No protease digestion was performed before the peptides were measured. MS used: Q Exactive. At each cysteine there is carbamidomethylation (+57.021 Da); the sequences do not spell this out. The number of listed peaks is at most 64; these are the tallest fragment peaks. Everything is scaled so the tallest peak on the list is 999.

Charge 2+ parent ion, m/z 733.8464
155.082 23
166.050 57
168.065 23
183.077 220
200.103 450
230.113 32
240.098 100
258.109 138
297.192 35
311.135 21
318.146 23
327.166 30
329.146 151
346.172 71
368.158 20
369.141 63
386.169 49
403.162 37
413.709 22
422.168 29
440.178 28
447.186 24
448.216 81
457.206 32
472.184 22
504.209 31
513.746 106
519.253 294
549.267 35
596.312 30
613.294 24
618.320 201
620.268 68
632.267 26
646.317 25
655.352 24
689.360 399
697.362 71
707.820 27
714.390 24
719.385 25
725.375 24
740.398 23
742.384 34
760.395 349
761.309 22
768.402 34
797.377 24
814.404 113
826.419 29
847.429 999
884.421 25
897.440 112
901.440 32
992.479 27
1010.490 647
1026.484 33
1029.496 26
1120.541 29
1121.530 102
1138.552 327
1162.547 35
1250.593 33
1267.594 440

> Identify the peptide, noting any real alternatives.
AQEQYSAAVARGES
Est. probability: 0.99

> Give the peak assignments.
b2-NH3 at 183.08; b2 at 200.10; internal-SAA at 230.11; internal-QE-H2O at 240.10; internal-QE at 258.11; b3-H2O at 311.14; b3 at 329.15; internal-QEQ-H2O at 368.16; internal-QEQ at 386.17; b4-NH3 at 440.18; y4 at 448.22; b4 at 457.21; y5 at 519.25; y6 at 618.32; b5 at 620.27; y7 at 689.36; y8-H2O at 742.38; y8 at 760.40; b7-NH3 at 761.31; y9 at 847.43; y10-H2O at 992.48; y10 at 1010.49; y11-H2O at 1120.54; y11-NH3 at 1121.53; y11 at 1138.55; y12 at 1267.59